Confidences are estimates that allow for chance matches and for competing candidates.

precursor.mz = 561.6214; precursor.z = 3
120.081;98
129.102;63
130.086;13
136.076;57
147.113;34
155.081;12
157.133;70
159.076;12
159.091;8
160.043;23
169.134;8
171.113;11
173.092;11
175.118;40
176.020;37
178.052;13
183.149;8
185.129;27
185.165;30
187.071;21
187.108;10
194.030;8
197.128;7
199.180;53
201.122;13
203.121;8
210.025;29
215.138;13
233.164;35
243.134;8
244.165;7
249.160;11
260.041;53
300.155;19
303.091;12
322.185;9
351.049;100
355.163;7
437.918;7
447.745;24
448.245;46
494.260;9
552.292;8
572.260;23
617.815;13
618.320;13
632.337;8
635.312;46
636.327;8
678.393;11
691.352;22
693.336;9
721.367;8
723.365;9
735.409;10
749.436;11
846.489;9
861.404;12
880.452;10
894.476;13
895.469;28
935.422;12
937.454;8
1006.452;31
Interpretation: ALEILHANGEPEAYR
Reliability: highly likely, 90%
Modifications: none | Molecular formula: C74H115N21O24 | Error: -0.0 ppm | Bonds covered: 6 of 14 | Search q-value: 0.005 | Residues whose order the peaks leave open: A1-L2, E3-L5, N8-E10, P11-Y14
Matched peaks: a2 157.133; Imm-Y 136.076; y5 635.312; y1 175.118; y9 1006.452; b2 185.129; y10 2+ 572.260; y8 935.422; int LHA 322.185

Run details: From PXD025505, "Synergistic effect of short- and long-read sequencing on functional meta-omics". Experimental condition: organism: human gut metagenome; material: feces; clinical group: healthy; extract: protein fraction from sequential DNA/RNA/protein extraction, in-gel tryptic digest. The protease here was trypsin. Mass spectrometer used: Q Exactive HF.